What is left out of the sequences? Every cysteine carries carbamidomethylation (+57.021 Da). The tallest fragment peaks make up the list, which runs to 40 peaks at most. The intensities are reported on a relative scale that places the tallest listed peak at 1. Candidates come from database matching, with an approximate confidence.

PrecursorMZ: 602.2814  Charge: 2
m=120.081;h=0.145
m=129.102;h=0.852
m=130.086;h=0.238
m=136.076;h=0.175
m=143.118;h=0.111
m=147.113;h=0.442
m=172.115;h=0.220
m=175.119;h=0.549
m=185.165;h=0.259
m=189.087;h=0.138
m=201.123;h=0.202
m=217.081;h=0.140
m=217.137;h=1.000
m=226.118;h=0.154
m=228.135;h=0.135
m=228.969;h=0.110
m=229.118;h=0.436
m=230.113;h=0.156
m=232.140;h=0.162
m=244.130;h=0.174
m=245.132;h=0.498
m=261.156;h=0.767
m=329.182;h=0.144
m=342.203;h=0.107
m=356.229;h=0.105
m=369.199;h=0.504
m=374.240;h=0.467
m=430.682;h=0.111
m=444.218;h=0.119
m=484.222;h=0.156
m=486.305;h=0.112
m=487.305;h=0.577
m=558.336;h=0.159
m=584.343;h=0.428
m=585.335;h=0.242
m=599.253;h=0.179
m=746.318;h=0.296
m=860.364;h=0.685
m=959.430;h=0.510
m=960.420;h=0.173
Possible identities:
* MLVNFDDHGR	very high, 99%
Mods: none | Bonds covered: 8 of 9 | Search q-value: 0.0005 | Precursor neutral mass: 1202.548 Da | Residues whose order the peaks leave open: M1-L2
Annotation:
m=120.081;h=0.145 <immonium F>
m=129.102;h=0.852 <unknown>
m=130.086;h=0.238 <unknown>
m=136.076;h=0.175 <unknown>
m=143.118;h=0.111 <unknown>
m=147.113;h=0.442 <unknown>
m=172.115;h=0.220 <unknown>
m=175.119;h=0.549 <y1>
m=185.165;h=0.259 <unknown>
m=189.087;h=0.138 <unknown>
m=201.123;h=0.202 <unknown>
m=217.081;h=0.140 <unknown>
m=217.137;h=1.000 <a2>
m=226.118;h=0.154 <unknown>
m=228.135;h=0.135 <unknown>
m=228.969;h=0.110 <unknown>
m=229.118;h=0.436 <unknown>
m=230.113;h=0.156 <unknown>
m=232.140;h=0.162 <y2>
m=244.130;h=0.174 <unknown>
m=245.132;h=0.498 <b2>
m=261.156;h=0.767 <unknown>
m=329.182;h=0.144 <unknown>
m=342.203;h=0.107 <unknown>
m=356.229;h=0.105 <unknown>
m=369.199;h=0.504 <y3>
m=374.240;h=0.467 <unknown>
m=430.682;h=0.111 <y7^2>
m=444.218;h=0.119 <unknown>
m=484.222;h=0.156 <y4>
m=486.305;h=0.112 <unknown>
m=487.305;h=0.577 <unknown>
m=558.336;h=0.159 <unknown>
m=584.343;h=0.428 <unknown>
m=585.335;h=0.242 <unknown>
m=599.253;h=0.179 <y5>
m=746.318;h=0.296 <y6>
m=860.364;h=0.685 <y7>
m=959.430;h=0.510 <y8>
m=960.420;h=0.173 <unknown>

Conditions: Cleaved with trypsin. Instrument used: Orbitrap Exploris 480. Fragmentation used: HCD.